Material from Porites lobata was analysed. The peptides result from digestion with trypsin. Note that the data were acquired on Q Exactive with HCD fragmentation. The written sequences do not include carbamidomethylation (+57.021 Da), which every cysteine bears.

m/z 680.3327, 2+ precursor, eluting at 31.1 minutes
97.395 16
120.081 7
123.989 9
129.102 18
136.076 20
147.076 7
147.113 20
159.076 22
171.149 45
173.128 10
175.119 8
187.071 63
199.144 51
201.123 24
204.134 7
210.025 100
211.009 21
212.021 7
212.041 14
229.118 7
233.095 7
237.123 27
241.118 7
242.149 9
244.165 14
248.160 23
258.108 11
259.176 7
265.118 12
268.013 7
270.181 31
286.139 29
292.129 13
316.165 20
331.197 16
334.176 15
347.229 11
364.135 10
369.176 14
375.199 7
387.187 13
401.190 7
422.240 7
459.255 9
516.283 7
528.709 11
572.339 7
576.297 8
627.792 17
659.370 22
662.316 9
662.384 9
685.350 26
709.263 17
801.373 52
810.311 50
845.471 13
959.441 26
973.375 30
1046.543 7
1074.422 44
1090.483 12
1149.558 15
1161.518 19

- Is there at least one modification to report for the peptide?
  Nope.

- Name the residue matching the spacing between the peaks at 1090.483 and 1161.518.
  With a residue mass of 71.037, alanine (A) matches the gap of 71.035.

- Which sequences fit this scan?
  1. VVAMGTPAEEGGGGK: almost certain

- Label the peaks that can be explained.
  - 801.37: y9
- 199.14: b2
- 171.15: a2
- 270.18: b3
- 959.44: y11
- 147.11: y1
- 1161.52: y13
- 129.10: y1-H2O
- 1090.48: y12
- 204.13: y2
- 401.19: y9++
- 375.20: y5

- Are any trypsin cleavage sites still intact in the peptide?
  None were missed.

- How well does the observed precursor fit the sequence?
  That is an error of +0.6 ppm, since the calculated m/z is 680.3323.